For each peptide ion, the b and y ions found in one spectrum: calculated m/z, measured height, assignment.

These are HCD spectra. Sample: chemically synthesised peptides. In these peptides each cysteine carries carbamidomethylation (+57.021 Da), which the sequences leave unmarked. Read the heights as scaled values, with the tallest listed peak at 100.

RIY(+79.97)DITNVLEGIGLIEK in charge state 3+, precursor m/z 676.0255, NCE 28
(147.113 7) (y1) | (276.155 10) (y2)
(371.170 3) (b5^2) | (389.239 10) (y3)
(421.694 28) (b6^2) | (478.716 11) (b7^2)
(486.292 3) (y9^2) | (502.324 8) (y4)
(528.250 57) (b8^2) | (559.345 33) (y5)
(584.792 6) (b9^2) | (628.249 20) (b4)
(672.429 13) (y6) | (729.451 80) (y7)
(741.333 44) (b5) | (842.381 15) (b6)
(858.493 96) (y8) | (956.424 100) (b7)
(971.577 83) (y9) | (1055.492 60) (b8)
(1070.646 10) (y10) | (1168.576 7) (b9)
(1184.688 7) (y11) | (1354.640 5) (b11)

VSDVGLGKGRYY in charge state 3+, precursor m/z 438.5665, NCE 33
(182.081 2) (y1) | (187.108 23) (b2)
(302.135 9) (b3) | (343.685 2) (y5^2)
(345.145 3) (y2) | (372.195 14) (y6^2)
(428.737 11) (y7^2) | (457.248 49) (y8^2)
(501.246 3) (y3) | (506.782 50) (y9^2)
(558.267 30) (y4) | (564.296 19) (y10^2)
(607.812 73) (y11^2) | (686.362 16) (y5)
(743.383 100) (y6) | (856.468 18) (y7)
(913.489 71) (y8) | (1012.557 8) (y9)

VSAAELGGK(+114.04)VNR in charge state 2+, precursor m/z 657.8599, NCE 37
(175.119 9) (y1) | (187.108 7) (b2)
(258.145 8) (b3) | (289.162 6) (y2)
(329.182 4) (b4) | (372.709 2) (y6^2)
(388.230 6) (y3) | (429.251 4) (y7^2)
(458.225 3) (b5) | (630.368 5) (y4)
(687.390 19) (y5) | (744.411 100) (y6)
(857.495 60) (y7) | (986.538 35) (y8)
(1057.575 21) (y9) | (1128.612 13) (y10)
(1215.644 7) (y11)

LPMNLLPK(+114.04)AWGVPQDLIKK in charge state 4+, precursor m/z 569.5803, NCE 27
(147.113 6) (y1) | (211.144 3) (b2)
(251.192 2) (y4^2) | (275.208 3) (y2)
(388.292 2) (y3) | (421.261 55) (y7^2)
(456.228 19) (b4) | (470.795 2) (y8^2)
(499.306 8) (y9^2) | (501.376 5) (y4)
(511.297 1) (b8^2) | (531.975 31) (y13^3)
(569.312 100) (b5) | (569.670 3) (y14^3)
(592.345 22) (y10^2) | (616.403 7) (y5)
(627.864 19) (y11^2) | (639.855 2) (b10^2)
(668.366 2) (b11^2) | (682.396 29) (b6)
(717.900 3) (b12^2) | (721.410 15) (y18^3)
(744.461 3) (y6) | (748.933 4) (y12^2)
(797.459 69) (y13^2) | (841.514 40) (y7)
(854.001 3) (y14^2) | (887.969 1) (b15^2)
(910.543 1) (y15^2) | (967.565 2) (y16^2)
(997.604 4) (y9) | (1021.586 1) (b8)
(1183.683 2) (y10)

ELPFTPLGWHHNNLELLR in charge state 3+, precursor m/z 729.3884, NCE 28
(175.119 3) (y1) | (243.134 8) (b2)
(401.287 2) (y3) | (504.783 5) (y8^2)
(573.312 5) (y9^2) | (588.303 1) (b5)
(666.352 2) (y10^2) | (694.863 10) (y11^2)
(751.405 6) (y12^2) | (757.457 2) (y6)
(799.931 100) (y13^2) | (850.455 47) (y14^2)
(871.500 5) (y7) | (923.989 21) (y15^2)
(972.516 49) (y16^2) | (1008.559 6) (y8)
(1145.617 4) (y9)

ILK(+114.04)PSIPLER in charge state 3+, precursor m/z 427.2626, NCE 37
(175.119 38) (y1) | (227.175 10) (b2)
(257.653 27) (y4^2) | (304.162 16) (y2)
(327.203 2) (b5^2) | (417.246 44) (y3)
(469.313 22) (b3) | (514.298 100) (y4)
(627.382 2) (y5) | (653.398 3) (b5)
(714.414 2) (y6) | (811.467 7) (y7)

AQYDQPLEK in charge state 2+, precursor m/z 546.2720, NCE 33
(147.113 11) (y1) | (200.103 64) (b2)
(276.155 18) (y2) | (363.166 3) (b3)
(389.239 8) (y3) | (478.193 2) (b4)
(486.292 100) (y4) | (614.351 17) (y5)
(729.378 31) (y6) | (892.441 86) (y7)
(1020.500 1) (y8)

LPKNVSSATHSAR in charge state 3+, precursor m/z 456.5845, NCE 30
(175.119 15) (y1) | (211.144 7) (b2)
(235.627 35) (y4^2) | (246.156 7) (y2)
(286.151 17) (y5^2) | (321.670 4) (y6^2)
(333.188 50) (y3) | (365.186 4) (y7^2)
(408.702 22) (y8^2) | (453.282 13) (b4)
(458.236 11) (y9^2) | (470.247 52) (y4)
(518.283 4) (b10^2) | (561.799 4) (b11^2)
(571.295 24) (y5) | (579.305 26) (y11^2)
(627.831 100) (y12^2) | (642.332 9) (y6)
(729.364 11) (y7) | (797.452 9) (b8)
(816.396 26) (y8) | (898.499 4) (b9)
(915.464 15) (y9)

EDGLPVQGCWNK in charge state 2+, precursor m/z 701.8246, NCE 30
(147.113 4) (y1) | (245.077 4) (b2)
(261.156 3) (y2) | (302.098 32) (b3)
(415.182 4) (b4) | (447.235 3) (y3)
(494.737 31) (y8^2) | (664.287 14) (y5)
(792.346 17) (y6) | (891.414 6) (y7)
(988.467 100) (y8) | (1158.572 3) (y10)

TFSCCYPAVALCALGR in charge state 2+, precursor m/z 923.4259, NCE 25
(175.119 2) (y1) | (232.140 9) (y2)
(249.123 2) (b2) | (336.155 2) (b3)
(345.224 2) (y3) | (576.292 7) (y5)
(689.376 8) (y6) | (755.852 2) (y13^2)
(760.413 24) (y7) | (799.368 13) (y14^2)
(819.280 7) (b6) | (859.482 8) (y8)
(930.519 2) (y9) | (1027.572 100) (y10)
(1086.438 5) (b9) | (1190.635 23) (y11)
(1350.666 11) (y12) | (1510.696 2) (y13)
(1597.728 8) (y14)

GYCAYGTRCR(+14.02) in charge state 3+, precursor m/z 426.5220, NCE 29
(189.135 2) (y1) | (221.092 3) (b2)
(332.171 5) (y5^2) | (349.165 1) (y2)
(413.703 12) (y6^2) | (449.222 33) (y7^2)
(529.237 100) (y8^2)

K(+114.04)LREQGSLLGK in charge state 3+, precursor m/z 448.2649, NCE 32
(147.113 27) (y1) | (204.134 81) (y2)
(215.655 2) (y4^2) | (259.171 1) (y5^2)
(317.218 45) (y3) | (356.229 1) (b2)
(385.219 12) (b5^2) | (413.730 2) (b6^2)
(430.302 19) (y4) | (457.246 9) (b7^2)
(494.283 67) (y9^2) | (512.330 2) (b3)
(517.334 15) (y5) | (550.825 100) (y10^2)
(570.330 3) (b9^2) | (574.356 41) (y6)
(641.373 3) (b4) | (702.414 3) (y7)
(769.432 7) (b5) | (826.453 2) (b6)
(831.457 3) (y8) | (913.485 10) (b7)
(1026.569 13) (b8) | (1100.642 3) (y10)
(1139.653 2) (b9)